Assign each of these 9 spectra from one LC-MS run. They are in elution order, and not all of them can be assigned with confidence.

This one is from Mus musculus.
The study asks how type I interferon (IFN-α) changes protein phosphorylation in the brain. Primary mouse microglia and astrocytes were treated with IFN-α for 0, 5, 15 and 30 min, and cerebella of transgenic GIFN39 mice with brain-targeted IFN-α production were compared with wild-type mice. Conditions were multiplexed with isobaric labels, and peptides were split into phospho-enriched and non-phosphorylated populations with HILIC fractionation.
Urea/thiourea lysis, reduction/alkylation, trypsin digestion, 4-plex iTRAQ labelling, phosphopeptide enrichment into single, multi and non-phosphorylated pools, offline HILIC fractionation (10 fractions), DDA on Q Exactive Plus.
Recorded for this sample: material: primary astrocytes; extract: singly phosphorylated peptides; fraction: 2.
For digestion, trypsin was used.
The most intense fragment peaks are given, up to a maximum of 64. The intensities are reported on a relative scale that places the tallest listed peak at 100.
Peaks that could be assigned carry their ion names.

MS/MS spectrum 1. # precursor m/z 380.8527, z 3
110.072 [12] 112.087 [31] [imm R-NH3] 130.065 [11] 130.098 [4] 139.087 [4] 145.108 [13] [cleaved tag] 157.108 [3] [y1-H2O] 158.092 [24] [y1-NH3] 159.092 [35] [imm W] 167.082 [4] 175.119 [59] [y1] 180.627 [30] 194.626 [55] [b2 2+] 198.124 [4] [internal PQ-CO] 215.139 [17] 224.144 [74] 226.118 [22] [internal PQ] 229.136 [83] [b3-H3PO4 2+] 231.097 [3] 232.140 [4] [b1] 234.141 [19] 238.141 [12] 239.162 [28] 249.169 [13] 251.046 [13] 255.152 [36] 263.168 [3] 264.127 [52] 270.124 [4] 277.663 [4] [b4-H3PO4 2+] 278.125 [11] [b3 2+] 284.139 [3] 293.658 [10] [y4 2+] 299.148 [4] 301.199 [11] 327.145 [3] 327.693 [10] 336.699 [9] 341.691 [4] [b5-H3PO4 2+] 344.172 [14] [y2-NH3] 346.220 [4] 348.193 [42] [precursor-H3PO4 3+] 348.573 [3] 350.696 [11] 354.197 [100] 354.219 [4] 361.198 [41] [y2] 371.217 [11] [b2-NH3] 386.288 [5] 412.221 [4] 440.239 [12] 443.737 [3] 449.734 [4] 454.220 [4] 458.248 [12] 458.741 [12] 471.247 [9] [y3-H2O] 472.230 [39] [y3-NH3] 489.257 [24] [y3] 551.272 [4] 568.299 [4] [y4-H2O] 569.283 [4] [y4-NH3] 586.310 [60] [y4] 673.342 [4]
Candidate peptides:
- (itraq4)-SRS(ph)PQWR, probability 0.99
Modifications: an iTRAQ 4-plex tag on the N-terminus and phosphorylation on S3 | Theoretical neutral mass: 1139.5359 Da | Protein match: Serine/arginine repetitive matrix protein 2 (Srrm2, Q8BTI8) | Precursor neutral mass: 1139.536 Da

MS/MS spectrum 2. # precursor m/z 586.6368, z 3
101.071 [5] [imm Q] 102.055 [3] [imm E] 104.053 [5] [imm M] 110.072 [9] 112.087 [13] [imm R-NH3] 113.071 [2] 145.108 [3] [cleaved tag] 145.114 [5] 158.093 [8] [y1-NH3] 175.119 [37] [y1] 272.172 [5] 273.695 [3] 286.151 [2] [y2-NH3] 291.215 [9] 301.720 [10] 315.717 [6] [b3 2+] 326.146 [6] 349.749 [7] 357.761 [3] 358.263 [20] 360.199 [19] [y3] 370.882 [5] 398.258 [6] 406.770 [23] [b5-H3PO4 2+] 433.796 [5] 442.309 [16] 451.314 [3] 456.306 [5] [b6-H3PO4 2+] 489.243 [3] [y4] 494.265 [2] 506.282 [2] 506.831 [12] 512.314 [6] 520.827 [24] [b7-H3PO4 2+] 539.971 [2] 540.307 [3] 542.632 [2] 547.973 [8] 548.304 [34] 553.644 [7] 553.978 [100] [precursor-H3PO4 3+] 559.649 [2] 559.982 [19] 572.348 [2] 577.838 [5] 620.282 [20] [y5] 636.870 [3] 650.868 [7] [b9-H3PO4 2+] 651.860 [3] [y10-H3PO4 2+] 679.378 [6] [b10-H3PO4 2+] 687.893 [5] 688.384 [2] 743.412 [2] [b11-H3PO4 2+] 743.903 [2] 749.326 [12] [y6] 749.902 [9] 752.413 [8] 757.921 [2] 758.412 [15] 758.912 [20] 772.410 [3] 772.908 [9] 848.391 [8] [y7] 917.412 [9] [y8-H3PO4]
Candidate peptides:
- (itraq4)-GRK(itraq4)IS(ph)VEMEGQR, probability 0.99
Modifications: an iTRAQ 4-plex tag on the N-terminus, an iTRAQ 4-plex tag on K3 and phosphorylation on S5 | Theoretical neutral mass: 1756.8899 Da | Protein match: Microtubule-actin cross-linking factor 1, isoforms 1/2/3/4 (Macf1, Q9QXZ0) | Precursor neutral mass: 1756.889 Da

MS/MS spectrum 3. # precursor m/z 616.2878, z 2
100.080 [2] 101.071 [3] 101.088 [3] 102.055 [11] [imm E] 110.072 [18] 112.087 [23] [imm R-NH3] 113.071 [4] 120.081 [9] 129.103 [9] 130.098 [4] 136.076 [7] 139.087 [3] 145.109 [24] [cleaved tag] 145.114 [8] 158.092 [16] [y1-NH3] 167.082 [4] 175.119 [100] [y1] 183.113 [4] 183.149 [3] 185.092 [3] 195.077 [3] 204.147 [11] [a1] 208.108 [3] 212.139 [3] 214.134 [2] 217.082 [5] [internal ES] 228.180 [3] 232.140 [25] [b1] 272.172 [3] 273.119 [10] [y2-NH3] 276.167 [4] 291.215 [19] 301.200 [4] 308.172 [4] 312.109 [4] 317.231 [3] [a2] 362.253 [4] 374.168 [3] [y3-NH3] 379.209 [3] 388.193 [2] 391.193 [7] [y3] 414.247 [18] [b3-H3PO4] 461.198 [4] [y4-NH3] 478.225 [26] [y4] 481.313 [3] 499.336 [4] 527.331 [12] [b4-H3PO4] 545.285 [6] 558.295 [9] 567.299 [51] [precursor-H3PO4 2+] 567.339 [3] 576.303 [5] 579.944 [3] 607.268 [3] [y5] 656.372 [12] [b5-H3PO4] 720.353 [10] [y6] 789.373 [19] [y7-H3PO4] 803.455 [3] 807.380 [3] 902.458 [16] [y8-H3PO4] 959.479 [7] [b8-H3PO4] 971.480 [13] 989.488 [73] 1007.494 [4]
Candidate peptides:
- (itraq4)-SLS(ph)LESTDR, probability 0.98
Modifications: an iTRAQ 4-plex tag on the N-terminus and phosphorylation on S3 | Theoretical neutral mass: 1230.5615 Da | Protein match: Serine/threonine-protein kinase MRCK alpha (Cdc42bpa, Q3UU96) | Precursor neutral mass: 1230.561 Da

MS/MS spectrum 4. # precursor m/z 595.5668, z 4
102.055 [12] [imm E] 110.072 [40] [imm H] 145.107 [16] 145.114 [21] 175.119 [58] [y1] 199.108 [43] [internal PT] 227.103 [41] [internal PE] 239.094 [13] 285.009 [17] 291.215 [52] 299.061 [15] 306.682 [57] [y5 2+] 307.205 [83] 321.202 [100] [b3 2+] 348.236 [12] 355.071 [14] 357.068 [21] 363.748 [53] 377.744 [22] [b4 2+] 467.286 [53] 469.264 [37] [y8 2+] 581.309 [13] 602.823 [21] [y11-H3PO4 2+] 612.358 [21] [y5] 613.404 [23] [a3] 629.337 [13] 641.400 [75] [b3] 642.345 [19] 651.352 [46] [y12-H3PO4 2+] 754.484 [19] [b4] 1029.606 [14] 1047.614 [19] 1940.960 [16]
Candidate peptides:
- (itraq4)-SK(itraq4)HIPEPPTS(ph)PLDSPRPR, probability 0.85
- (itraq4)-SK(itraq4)HIPEPPT(ph)SPLDSPRPR, probability 0.05
The site of the modification is ambiguous.
Modifications: an iTRAQ 4-plex tag on the N-terminus, an iTRAQ 4-plex tag on K2 and phosphorylation on S10 | Theoretical neutral mass: 2378.2351 Da | Protein match: Pleckstrin homology domain-containing family G member 2 (Plekhg2, Q6KAU7) | Precursor neutral mass: 2378.238 Da

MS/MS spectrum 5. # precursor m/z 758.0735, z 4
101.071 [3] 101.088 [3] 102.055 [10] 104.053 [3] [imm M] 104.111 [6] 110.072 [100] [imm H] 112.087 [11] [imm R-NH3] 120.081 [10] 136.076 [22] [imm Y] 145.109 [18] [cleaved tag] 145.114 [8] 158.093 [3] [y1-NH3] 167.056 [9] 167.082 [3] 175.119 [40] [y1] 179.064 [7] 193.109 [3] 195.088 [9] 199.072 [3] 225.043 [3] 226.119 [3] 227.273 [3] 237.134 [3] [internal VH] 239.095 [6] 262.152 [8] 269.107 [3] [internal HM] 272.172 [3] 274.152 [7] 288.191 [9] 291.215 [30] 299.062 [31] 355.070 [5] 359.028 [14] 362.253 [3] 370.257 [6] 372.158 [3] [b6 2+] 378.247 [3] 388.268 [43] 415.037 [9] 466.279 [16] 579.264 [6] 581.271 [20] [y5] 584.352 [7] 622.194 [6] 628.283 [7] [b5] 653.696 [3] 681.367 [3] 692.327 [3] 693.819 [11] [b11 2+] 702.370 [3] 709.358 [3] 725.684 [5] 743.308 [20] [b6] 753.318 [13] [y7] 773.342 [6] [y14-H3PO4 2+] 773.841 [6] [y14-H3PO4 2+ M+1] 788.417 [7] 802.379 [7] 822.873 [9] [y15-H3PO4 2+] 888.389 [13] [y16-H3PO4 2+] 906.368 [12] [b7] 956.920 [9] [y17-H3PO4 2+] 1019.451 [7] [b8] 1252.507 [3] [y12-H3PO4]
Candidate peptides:
- (itraq4)-HGSSDDYLHMVHRLSS(ph)DDGDSSTMR, probability 0.45
- (itraq4)-HGSSDDYLHMVHRLS(ph)SDDGDSSTMR, probability 0.40
The site of the modification is ambiguous.
Protein match: Nipped-B-like protein (Nipbl, Q6KCD5) | Precursor neutral mass: 3028.265 Da

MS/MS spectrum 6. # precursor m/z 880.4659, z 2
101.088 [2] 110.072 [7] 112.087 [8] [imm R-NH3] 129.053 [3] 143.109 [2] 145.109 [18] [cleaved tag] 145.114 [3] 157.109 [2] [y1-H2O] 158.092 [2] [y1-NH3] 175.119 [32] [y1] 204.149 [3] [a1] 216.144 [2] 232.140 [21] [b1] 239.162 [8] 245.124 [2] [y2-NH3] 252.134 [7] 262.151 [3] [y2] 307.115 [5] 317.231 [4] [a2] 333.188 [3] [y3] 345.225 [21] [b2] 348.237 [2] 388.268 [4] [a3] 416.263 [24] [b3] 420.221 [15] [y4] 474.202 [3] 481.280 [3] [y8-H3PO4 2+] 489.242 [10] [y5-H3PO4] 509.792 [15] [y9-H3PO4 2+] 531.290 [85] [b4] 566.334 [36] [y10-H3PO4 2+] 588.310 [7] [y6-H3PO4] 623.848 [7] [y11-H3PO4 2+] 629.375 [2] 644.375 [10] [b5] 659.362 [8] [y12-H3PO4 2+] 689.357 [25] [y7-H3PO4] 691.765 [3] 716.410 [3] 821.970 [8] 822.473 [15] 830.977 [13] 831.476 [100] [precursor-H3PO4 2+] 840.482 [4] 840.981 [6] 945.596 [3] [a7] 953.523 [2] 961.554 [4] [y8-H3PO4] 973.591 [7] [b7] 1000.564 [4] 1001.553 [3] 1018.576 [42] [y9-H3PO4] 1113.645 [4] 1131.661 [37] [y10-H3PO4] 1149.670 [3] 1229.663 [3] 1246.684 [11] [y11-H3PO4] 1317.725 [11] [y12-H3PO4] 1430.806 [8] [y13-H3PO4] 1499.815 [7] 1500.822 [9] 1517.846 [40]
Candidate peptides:
- (itraq4)-SLADIGK(itraq4)TVS(ph)SASR, probability 0.90
- (itraq4)-SLADIGK(itraq4)T(ph)VSSASR, probability 0.05
The site of the modification is ambiguous.
Modifications: an iTRAQ 4-plex tag on the N-terminus, an iTRAQ 4-plex tag on K7 and phosphorylation on S10 | Theoretical neutral mass: 1758.9121 Da | Protein match: Electrogenic sodium bicarbonate cotransporter 1 (Slc4a4, O88343) | Precursor neutral mass: 1758.917 Da

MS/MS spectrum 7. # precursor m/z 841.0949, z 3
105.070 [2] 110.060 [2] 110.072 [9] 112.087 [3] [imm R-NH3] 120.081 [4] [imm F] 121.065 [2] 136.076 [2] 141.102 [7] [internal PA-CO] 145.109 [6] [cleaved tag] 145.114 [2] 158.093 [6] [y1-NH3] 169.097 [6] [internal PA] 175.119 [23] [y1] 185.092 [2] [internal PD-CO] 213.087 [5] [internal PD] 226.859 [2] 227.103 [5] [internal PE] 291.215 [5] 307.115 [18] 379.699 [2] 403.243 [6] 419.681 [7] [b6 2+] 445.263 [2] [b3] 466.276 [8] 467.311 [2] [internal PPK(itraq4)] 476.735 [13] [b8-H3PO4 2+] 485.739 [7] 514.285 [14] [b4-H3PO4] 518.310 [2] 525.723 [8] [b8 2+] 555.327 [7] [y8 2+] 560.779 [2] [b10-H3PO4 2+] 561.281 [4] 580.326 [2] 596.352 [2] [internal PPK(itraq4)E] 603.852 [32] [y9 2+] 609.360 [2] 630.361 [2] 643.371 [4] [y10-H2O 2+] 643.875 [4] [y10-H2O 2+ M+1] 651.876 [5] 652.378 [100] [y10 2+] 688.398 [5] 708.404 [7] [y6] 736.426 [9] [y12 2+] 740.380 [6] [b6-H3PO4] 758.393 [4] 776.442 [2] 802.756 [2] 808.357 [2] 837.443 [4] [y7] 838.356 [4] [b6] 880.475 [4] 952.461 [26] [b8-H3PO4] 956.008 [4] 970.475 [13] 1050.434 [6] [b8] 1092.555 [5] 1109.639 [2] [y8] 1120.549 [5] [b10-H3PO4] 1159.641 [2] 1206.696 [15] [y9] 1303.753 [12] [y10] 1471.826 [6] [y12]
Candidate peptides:
- (itraq4)-SGRS(ph)PEPDPAPPK(itraq4)ETLTFAR, probability 0.98
Modifications: an iTRAQ 4-plex tag on the N-terminus, phosphorylation on S4 and an iTRAQ 4-plex tag on K13 | Theoretical neutral mass: 2520.2617 Da | Protein match: Centrosomal protein of 170 kDa protein B (Cep170b, Q80U49) | Precursor neutral mass: 2520.263 Da

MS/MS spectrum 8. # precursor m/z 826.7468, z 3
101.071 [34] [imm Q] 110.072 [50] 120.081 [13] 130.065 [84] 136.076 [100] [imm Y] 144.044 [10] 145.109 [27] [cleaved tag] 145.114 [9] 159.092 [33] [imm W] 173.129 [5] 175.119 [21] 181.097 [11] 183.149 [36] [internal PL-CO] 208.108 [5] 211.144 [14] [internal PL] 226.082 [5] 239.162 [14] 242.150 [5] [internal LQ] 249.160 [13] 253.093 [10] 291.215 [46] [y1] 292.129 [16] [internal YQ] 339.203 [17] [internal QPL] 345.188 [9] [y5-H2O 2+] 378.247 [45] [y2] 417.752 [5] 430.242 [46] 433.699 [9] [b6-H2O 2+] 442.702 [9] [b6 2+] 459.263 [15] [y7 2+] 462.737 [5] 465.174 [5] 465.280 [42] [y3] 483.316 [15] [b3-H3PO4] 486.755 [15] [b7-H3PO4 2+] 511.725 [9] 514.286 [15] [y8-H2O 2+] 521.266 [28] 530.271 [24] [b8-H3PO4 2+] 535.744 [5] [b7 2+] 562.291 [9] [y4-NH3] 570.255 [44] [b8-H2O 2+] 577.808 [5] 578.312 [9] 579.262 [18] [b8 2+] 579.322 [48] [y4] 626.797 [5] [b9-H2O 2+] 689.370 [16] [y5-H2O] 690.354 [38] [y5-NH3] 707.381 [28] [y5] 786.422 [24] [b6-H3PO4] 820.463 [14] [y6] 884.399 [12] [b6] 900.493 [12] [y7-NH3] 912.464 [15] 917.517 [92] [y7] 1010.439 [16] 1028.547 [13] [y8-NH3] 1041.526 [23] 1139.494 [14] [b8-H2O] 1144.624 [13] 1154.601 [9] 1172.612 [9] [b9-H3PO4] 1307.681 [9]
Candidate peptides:
- (itraq4)-RLS(ph)SSEWSLYQPLQNSSK(itraq4), probability 0.35
- (itraq4)-RLSS(ph)SEWSLYQPLQNSSK(itraq4), probability 0.35
- (itraq4)-RLSSS(ph)EWSLYQPLQNSSK(itraq4), probability 0.30
The site of the modification is ambiguous.
Protein match: Tyrosine-protein phosphatase non-receptor type 13 (Ptpn13, Q64512) | Precursor neutral mass: 2477.219 Da

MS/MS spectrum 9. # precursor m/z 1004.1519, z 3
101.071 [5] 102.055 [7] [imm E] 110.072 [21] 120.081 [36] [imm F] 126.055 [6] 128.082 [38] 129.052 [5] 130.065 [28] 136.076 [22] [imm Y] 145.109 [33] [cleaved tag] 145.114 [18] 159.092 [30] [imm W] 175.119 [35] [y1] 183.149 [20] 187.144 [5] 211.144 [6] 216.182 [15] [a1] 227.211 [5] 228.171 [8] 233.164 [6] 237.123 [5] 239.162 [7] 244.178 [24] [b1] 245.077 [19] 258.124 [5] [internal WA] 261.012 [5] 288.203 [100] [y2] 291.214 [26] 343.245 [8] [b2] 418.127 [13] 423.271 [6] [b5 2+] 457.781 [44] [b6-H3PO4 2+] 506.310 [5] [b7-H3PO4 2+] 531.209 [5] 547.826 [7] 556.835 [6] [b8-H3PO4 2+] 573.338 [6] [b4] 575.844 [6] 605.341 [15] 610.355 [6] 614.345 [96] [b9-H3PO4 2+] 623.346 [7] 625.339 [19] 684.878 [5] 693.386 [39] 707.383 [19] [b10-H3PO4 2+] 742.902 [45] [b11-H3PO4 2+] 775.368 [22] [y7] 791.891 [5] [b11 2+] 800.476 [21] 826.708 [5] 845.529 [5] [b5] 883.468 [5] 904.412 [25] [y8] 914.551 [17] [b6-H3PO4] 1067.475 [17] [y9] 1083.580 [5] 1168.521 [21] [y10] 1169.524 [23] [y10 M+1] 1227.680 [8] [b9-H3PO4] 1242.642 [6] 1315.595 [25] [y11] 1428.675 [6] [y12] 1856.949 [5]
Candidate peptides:
- (itraq4)-VVTEK(itraq4)S(ph)PTDWALFTYEGNSNDIR, probability 0.99
Modifications: an iTRAQ 4-plex tag on the N-terminus, an iTRAQ 4-plex tag on K5 and phosphorylation on S6 | Theoretical neutral mass: 3009.4365 Da | Protein match: Drebrin-like protein (Dbnl, Q62418) | Precursor neutral mass: 3009.434 Da